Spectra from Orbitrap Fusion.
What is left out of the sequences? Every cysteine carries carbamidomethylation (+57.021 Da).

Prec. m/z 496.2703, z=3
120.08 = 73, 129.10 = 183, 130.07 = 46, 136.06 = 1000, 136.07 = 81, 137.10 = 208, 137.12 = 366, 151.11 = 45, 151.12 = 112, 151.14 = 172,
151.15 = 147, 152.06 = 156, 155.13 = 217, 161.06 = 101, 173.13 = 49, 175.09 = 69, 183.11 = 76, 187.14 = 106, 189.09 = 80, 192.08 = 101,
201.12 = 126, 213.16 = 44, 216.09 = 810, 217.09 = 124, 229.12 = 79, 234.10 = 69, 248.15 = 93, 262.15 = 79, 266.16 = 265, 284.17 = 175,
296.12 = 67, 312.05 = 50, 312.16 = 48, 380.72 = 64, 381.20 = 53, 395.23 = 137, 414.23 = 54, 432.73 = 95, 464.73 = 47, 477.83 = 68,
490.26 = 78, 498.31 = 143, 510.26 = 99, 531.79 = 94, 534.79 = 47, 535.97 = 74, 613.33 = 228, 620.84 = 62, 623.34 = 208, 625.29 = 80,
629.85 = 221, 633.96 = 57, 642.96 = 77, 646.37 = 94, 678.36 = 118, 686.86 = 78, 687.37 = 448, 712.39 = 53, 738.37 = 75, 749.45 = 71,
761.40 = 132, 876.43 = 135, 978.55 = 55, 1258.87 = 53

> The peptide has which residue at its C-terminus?
Lysine, K.

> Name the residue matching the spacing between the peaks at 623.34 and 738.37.
The gap is 115.03, which matches aspartate (D), residue mass 115.03.

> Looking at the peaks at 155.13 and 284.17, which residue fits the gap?
Here the gap is 129.04, a match for glutamate (E) with its residue mass of 129.04.

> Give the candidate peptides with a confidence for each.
{"LDLR[Label:13C(6)15N(4)]DDK[Label:13C(6)15N(2)]DTIEK[Label:13C(6)15N(2)]": "99%"}

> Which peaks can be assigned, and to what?
- y1-H2O, 137.12
- y1, 155.13
- a2, 201.12
- b2, 229.12
- y2-H2O, 266.16
- y2, 284.17
- int DLR[Label:13C(6)15N(4)], 395.23
- y7^2+, 432.73
- y8^2+, 490.26
- y4, 498.31
- int DLR[Label:13C(6)15N(4)]D, 510.26
- y5, 613.33
- y10-H2O^2+, 620.84
- b5, 623.34
- y10^2+, 629.85
- y11-H2O^2+, 678.36
- y11^2+, 687.37
- b6, 738.37
- y6, 749.45

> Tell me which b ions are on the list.
b2, b5 and b6.